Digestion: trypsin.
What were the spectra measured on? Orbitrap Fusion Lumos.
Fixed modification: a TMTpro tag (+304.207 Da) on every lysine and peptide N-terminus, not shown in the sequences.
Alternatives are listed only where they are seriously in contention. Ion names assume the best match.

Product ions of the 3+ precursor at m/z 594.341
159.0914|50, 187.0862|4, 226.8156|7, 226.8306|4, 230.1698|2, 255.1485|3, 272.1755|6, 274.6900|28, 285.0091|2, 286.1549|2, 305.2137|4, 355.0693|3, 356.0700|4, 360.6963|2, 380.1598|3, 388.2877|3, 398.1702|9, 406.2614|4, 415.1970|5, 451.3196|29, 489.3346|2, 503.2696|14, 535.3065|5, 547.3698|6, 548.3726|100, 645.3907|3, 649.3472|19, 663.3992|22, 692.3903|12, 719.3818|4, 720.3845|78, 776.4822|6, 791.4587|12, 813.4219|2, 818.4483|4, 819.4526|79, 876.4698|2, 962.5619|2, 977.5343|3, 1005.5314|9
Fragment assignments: immonium W = 159.0914, y2++ = 274.6900, VW internal = 286.1549, cleaved tag = 305.2137, b1 = 406.2614, WLD internal = 415.1970, y1 = 451.3196, b2 = 535.3065, y2 = 548.3726, y3-H2O = 645.3907, b4 = 649.3472, y3 = 663.3992, a5 = 692.3903, b5 = 720.3845, y4 = 776.4822, a6 = 791.4587, b6 = 819.4526, y5 = 962.5619, a7 = 977.5343, b7 = 1005.5314
Best hit: TEGGAVWLDPK
Conf.: 99%
Matched intensity: 84%
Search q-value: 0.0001
Observed mass: 1780.001 Da
Order taken from the database: none